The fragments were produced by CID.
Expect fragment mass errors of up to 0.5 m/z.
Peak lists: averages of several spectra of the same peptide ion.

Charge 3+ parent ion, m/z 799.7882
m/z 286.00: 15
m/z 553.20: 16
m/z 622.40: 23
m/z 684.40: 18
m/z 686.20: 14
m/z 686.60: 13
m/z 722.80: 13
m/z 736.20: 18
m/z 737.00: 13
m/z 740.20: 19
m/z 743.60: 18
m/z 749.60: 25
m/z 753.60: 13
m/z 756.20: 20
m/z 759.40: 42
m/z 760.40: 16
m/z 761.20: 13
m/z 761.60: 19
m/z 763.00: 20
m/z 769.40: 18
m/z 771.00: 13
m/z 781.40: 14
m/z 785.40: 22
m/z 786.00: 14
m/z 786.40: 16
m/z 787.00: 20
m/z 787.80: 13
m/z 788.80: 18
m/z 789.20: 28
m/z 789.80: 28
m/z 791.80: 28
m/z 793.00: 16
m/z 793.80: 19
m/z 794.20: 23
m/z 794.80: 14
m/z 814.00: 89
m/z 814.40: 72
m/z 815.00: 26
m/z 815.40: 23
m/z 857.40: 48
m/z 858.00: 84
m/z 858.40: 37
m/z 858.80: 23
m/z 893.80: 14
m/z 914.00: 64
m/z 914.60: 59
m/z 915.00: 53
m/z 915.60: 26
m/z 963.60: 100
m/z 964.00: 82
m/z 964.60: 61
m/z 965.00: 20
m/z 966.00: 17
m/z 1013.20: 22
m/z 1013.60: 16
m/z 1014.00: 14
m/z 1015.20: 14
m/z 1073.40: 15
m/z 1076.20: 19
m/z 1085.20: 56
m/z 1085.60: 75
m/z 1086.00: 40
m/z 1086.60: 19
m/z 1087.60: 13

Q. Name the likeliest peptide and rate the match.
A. VEGSVVLSGVVENLQKPVVAFAR, 99%

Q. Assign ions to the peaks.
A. 286.00 b(3); 553.20 b(6)-H2O; 684.40 b(7); 686.60 y(12)^2+; 736.20 y(13)^2+; 756.20 b(15)^2+; 759.40 y(7); 760.40 y(7) 13C; 785.40 y(14)^2+; 814.00 y(15)^2+; 857.40 y(16)^2+; 914.00 y(17)^2+; 963.60 y(18)^2+; 1013.20 y(19)^2+; 1085.60 y(21)^2+

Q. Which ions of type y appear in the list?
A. y7, y12, y13, y14, y15, y16, y17, y18, y19 and y21.